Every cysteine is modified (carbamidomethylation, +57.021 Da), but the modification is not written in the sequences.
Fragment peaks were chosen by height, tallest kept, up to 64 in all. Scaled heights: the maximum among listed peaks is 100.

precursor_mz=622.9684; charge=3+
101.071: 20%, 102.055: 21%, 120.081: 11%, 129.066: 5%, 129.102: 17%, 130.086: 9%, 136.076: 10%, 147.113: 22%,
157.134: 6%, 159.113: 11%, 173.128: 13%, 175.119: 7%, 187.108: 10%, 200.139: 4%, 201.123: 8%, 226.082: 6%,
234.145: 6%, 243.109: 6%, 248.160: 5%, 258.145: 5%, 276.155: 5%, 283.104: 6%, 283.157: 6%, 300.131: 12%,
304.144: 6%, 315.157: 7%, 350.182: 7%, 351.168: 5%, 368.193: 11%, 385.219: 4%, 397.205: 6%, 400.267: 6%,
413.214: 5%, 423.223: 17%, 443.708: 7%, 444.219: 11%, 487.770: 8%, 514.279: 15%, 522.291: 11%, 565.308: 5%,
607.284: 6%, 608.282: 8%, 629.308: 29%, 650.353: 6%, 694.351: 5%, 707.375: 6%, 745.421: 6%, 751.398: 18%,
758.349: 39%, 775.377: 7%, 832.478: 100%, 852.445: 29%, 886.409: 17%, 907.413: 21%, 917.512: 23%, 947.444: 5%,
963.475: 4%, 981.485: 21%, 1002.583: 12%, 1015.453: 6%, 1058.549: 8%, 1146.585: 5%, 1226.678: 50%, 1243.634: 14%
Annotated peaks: 101.071 -> immonium Q, 102.055 -> immonium E, 120.081 -> immonium F, 129.102 -> y1-H2O, 130.086 -> y1-NH3, 147.113 -> y1, 258.145 -> y2-H2O, 276.155 -> y2, 304.144 -> b2, 315.157 -> b5++, 423.223 -> y3, 443.708 -> b7++, 514.279 -> b4, 522.291 -> y4, 565.308 -> b5-CH4SO, 629.308 -> b5, 650.353 -> y5, 694.351 -> b6-CH4SO, 751.398 -> y6, 758.349 -> b6, 852.445 -> y7, 886.409 -> b7, 963.475 -> y8-H2O, 981.485 -> y8, 1015.453 -> b8
Call: M[Oxidation]RPLDEQETTQVFEK
ID confidence: 99%
Chemical formula: C79H127N21O29S; Matched intensity: 44%; Backbone bonds with an ion: 12 of 14; Measured neutral mass: 1865.883 Da

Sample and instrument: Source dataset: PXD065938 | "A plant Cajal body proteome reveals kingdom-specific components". Sample origin: Nicotiana benthamiana. Sample conditions: material: leaf nuclear fractions and isolated Cajal bodies; extract: fluorescence-activated sorted nuclei and particles, crosslink reversed; method: label-free, Orbitrap Exploris 480, top20 HCD; pooled peak list. Protease used: trypsin. These are deconvoluted peaks, so an ion of higher charge, the precursor included, can appear at its 1+ m/z.